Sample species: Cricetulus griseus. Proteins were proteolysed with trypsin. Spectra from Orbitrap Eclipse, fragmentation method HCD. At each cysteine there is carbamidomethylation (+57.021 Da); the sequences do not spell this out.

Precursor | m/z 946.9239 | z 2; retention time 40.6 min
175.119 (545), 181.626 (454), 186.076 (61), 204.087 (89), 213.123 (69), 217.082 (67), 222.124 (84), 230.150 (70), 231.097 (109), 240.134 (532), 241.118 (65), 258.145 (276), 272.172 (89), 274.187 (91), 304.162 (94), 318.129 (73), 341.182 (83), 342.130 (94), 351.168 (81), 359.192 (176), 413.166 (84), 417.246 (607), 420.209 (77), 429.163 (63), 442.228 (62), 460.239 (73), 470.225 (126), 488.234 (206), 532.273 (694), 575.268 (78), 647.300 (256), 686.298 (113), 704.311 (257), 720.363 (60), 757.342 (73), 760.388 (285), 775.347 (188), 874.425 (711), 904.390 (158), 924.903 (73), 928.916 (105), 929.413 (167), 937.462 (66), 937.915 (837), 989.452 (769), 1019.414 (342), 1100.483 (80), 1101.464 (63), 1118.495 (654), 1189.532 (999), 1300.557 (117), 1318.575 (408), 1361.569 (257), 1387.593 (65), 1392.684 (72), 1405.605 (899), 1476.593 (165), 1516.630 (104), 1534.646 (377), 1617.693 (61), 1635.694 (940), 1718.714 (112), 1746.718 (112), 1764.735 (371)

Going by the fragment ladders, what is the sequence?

From precursor m/z 946.9239 and charge 2+, the neutral mass comes to 1891.833 Da.

y ions: C-terminus first, starting mass water plus a proton (19.018):
y1 175.119: +156.101 = R
y2 304.162: +129.043 = E
y3 417.246: +113.084 = L/I
y4 532.273: +115.027 = D
y5 647.300: +115.027 = D
y6 760.388: +113.088 = L/I
y7 874.425: +114.037 = N
y8 989.452: +115.027 = D
y9 1118.495: +129.043 = E
y10 1189.532: +71.037 = A
y11 1318.575: +129.043 = E
y12 1405.605: +87.030 = S
y13 1534.646: +129.041 = E
y14 1635.694: +101.048 = T
y15 1764.735: +129.041 = E
From the final y ion to the whole peptide (MH+): 128.11 = K

b ions: N-terminus first, starting mass one proton (1.007):
b2 258.145: +257.138 = a gap (could be E + K, or R + T, in either order)
b3 359.192: +101.047 = T
b4 488.234: +129.042 = E
b5 575.268: +87.034 = S
b6 704.311: +129.043 = E
b7 775.347: +71.036 = A
b8 904.390: +129.043 = E
b9 1019.414: +115.024 = D
b(n) 1361.569: +342.155 = residues not identified by this step
b(n) 1476.593: +115.024 = D
b(n) 1718.714: +242.121 = a gap (could be E + L/I, or K + N, or N + Q, in either order)
The whole peptide (MH+ - H2O) lies 156.12 above the last b ion, matching R

Calculated mass 1891.828 Da; matched peptide KETESEAEDNLDDLER. Caveat: nothing in these steps tells L from I.

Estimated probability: 99%
Fragment matches: 175.119 -> y1 | 304.162 -> y2 | 417.246 -> y3 | 532.273 -> y4 | 647.300 -> y5 | 760.388 -> y6 | 874.425 -> y7 | 989.452 -> y8 | 1118.495 -> y9 | 1189.532 -> y10 | 1318.575 -> y11 | 1405.605 -> y12 | 1534.646 -> y13 | 1635.694 -> y14 | 1764.735 -> y15 | 258.145 -> b2 | 359.192 -> b3 | 488.234 -> b4 | 575.268 -> b5 | 704.311 -> b6 | 775.347 -> b7 | 904.390 -> b8 | 1019.414 -> b9 | 1361.569 -> b12 | 1476.593 -> b13 | 1718.714 -> b15 | 1100.483 -> y9-H2O | 1101.464 -> y9-NH3 | 1300.557 -> y11-H2O | 1387.593 -> y12-H2O | 1516.630 -> y13-H2O | 1617.693 -> y14-H2O | 1746.718 -> y15-H2O | 240.134 -> b2-H2O | 241.118 -> b2-NH3 | 341.182 -> b3-H2O | 470.225 -> b4-H2O | 686.298 -> b6-H2O | 757.342 -> b7-H2O | 230.150 -> a2 | 460.239 -> a4 | 937.915 -> parent-H2O++ | 217.082 -> internal-ES | 231.097 -> internal-ET | 318.129 -> internal-TES